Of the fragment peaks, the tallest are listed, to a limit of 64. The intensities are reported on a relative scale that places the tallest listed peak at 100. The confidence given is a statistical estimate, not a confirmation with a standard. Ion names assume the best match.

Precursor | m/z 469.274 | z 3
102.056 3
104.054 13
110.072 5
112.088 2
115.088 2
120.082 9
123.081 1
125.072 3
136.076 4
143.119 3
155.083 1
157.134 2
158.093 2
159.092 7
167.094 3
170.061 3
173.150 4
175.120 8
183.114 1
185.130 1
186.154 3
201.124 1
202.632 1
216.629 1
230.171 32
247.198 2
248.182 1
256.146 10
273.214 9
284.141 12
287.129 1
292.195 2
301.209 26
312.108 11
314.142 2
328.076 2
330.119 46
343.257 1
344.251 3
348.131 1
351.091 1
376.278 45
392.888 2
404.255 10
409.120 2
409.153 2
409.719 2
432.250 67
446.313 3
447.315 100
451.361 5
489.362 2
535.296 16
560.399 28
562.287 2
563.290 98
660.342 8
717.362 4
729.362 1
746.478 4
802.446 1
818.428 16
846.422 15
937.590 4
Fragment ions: {"104.054": "Imm-M", "157.134": "internal IA-28", "159.092": "Imm-W", "185.130": "internal IA", "230.171": "tag ion", "256.146": "internal PW-28", "273.214": "a1", "284.141": "internal PW", "301.209": "b1", "376.278": "y1", "404.255": "a2", "432.250": "b2", "447.315": "y2", "535.296": "a3", "560.399": "y3", "563.290": "b3", "660.342": "b4", "746.478": "y4", "818.428": "a5", "846.422": "b5"}
Candidate peptides: {"[+229.1629]-AMMPWIAK[+229.1629]": "confident, 99%"}
Formula: C60[13C]8H110N12[15N]2O13S2 | Monoisotopic mass: 1404.8027 Da | Intensity explained: 76% | Bonds covered: 7 of 7 | Source protein: Ketol-acid reductoisomerase (NADP(+)) (ilvC, Q0KCU2) | Protein's organism: Cupriavidus necator | Observed mass: 1404.800 Da | Residues the ladder does not order: none

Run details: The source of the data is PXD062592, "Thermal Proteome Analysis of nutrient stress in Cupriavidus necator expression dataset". The sample under study is from Cupriavidus necator H16. Sample conditions: strain: H16; material: cells. The peptides come from proteins digested with trypsin. The spectra were recorded on Q Exactive. Peaks come from MaxQuant's processed lists, in which most multiply charged fragments are given as 1+.